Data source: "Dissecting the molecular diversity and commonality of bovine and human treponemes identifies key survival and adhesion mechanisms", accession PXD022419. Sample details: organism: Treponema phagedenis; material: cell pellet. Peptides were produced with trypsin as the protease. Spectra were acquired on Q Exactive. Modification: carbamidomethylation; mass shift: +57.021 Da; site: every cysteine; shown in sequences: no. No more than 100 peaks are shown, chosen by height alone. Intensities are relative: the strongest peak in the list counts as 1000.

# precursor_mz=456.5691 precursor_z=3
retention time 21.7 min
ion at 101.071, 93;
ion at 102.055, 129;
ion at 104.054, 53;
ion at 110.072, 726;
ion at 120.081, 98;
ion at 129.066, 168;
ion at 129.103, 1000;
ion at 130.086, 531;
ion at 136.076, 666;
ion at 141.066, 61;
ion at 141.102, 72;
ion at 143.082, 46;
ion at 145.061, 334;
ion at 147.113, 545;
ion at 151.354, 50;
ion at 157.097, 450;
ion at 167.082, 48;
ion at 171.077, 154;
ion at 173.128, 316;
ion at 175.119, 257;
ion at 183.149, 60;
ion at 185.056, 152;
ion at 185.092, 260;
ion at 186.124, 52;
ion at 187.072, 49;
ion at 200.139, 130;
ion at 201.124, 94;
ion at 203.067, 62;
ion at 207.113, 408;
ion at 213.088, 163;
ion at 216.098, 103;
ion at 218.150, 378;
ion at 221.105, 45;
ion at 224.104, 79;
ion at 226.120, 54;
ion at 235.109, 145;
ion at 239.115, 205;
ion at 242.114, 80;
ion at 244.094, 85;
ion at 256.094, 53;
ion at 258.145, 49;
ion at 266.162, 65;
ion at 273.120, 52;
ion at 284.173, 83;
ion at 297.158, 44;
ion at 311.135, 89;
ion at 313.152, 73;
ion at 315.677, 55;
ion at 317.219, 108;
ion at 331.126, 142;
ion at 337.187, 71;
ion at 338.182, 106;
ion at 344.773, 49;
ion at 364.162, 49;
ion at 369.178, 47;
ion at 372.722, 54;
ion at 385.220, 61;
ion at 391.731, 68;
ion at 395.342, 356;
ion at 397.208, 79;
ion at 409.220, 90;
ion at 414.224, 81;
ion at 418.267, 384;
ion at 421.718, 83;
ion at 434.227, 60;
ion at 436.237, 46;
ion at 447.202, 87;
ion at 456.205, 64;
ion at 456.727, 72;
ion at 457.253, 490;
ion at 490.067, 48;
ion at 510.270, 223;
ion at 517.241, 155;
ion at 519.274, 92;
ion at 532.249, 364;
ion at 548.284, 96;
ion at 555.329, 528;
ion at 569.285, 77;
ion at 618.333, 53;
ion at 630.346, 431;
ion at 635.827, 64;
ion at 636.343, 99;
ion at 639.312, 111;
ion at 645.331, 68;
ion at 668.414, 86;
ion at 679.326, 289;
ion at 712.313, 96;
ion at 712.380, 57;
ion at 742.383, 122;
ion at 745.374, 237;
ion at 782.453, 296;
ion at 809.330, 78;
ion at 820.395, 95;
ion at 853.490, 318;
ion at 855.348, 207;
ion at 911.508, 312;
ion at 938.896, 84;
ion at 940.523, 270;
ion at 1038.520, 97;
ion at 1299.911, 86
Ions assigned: 110.072 imm H, 129.103 y1-H2O, 130.086 y1-NH3, 147.113 y1, 157.097 a2, 167.082 b2-H2O, 185.092 b2, 200.139 y2-H2O, 201.124 y2-NH3, 216.098 SGA internal, 218.150 y2, 224.104 b3-H2O, 242.114 b3, 244.094 GAD internal, 273.120 SAN internal, 313.152 b4, 317.219 y3, 331.126 SGAD internal, 338.182 HTV internal, 391.731 y7^2, 409.220 HTVA internal, 418.267 y4, 517.241 b11-H2O^2, 519.274 y10-H2O^2, 555.329 y5, 635.827 y13^2, 668.414 y6, 782.453 y7, 853.490 y8, 940.523 y9, 1038.520 y10-NH3
Peptide call: PSGADSANLHTVAK, near certain, 99%
Modifications: none; Chemical formula: C57H94N18O21; Calculated mass: 1366.6841 Da; Error: +1.0 ppm; Backbone bonds with an ion: 13 of 13; Precursor neutral mass: 1366.685 Da